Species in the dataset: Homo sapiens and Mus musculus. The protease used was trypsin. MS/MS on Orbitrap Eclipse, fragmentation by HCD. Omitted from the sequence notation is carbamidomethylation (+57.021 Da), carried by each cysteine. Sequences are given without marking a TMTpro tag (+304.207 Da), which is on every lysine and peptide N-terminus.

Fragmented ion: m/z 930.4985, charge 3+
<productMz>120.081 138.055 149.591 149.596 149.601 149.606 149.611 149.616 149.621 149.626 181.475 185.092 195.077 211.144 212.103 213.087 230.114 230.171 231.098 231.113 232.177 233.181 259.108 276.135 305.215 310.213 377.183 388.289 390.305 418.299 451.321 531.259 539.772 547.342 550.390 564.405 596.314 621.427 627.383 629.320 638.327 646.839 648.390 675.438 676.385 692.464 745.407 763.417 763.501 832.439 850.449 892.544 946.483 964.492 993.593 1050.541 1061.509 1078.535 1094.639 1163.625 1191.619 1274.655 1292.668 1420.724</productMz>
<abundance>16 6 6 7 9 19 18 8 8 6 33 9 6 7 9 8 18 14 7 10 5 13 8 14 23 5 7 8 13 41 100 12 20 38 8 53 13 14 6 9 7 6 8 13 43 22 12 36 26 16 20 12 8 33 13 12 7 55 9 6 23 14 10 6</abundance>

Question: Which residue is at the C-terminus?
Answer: K, that is, lysine.

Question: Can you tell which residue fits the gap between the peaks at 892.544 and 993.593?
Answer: Subtraction gives 101.049, which matches the residue mass of threonine (T) (101.048).

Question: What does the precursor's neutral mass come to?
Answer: By the relation M = (m/z − 1.00728) × 3, M is 2788.474 Da.

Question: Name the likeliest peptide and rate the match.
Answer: LEESSNNLTQFQTTEAQLK 99%

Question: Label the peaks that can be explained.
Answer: immonium F at 120.081 | int(TQ-H2O) at 212.103 | int(TE-H2O) at 213.087 | int(TQ) at 230.114 | int(TE) at 231.098 | int(QF) at 276.135 | tag ion at 305.215 | int(TQF) at 377.183 | a1 at 390.305 | b1 at 418.299 | y1 at 451.321 | b2 at 547.342 | y2 at 564.405 | a3 at 648.390 | y3-NH3 at 675.438 | b3 at 676.385 | y3 at 692.464 | b4-H2O at 745.407 | b4 at 763.417 | y4 at 763.501 | b5-H2O at 832.439 | b5 at 850.449 | y5 at 892.544 | b6-H2O at 946.483 | b6 at 964.492 | y6 at 993.593 | a7 at 1050.541 | b7-NH3 at 1061.509 | b7 at 1078.535 | y7 at 1094.639 | a8 at 1163.625 | b8 at 1191.619 | b9-H2O at 1274.655 | b9 at 1292.668 | b10 at 1420.724